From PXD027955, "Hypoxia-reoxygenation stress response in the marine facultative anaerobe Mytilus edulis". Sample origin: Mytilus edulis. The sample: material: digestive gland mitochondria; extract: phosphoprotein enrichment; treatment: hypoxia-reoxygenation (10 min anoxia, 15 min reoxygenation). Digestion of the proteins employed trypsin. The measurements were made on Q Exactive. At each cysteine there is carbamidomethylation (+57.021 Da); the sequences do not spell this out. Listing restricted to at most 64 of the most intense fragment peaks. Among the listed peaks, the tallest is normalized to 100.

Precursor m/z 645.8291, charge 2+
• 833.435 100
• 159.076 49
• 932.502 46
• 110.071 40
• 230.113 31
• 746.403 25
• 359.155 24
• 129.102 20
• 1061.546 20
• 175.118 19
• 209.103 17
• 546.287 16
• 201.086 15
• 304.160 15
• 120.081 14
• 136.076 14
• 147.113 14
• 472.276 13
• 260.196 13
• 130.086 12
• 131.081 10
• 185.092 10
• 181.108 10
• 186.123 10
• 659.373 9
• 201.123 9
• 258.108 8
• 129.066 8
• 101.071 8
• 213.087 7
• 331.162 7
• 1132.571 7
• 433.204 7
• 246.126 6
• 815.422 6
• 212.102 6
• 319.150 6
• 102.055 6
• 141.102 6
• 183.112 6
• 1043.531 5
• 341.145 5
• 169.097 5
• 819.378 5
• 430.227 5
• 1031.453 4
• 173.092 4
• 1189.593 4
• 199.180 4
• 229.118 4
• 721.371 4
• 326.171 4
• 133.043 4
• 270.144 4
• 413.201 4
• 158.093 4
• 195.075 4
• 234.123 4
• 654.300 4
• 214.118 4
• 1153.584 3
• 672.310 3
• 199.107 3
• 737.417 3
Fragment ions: 147.113 is y1, 260.196 is y2, 472.276 is y4, 1153.584 is y10, 209.103 is b2, 672.310 is b6, 819.378 is b7, 1031.453 is b9, 129.102 is y1-H2O, 130.086 is y1-NH3, 319.150 is b3-H2O, 654.300 is b6-H2O, 181.108 is a2, 326.171 is internal PDL, 101.071 is imm. Q, 110.071 is imm. H, 120.081 is imm. F
Matches:
1) HAQTFSFPDLK: high, 99%
Mods: none; Theoretical neutral mass: 1289.6404 Da; Error: +2.5 ppm; Share of listed intensity explained: 25%; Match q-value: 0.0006; Precursor neutral mass: 1289.644 Da; Residues whose order the peaks leave open: Q3-S6, P8-D9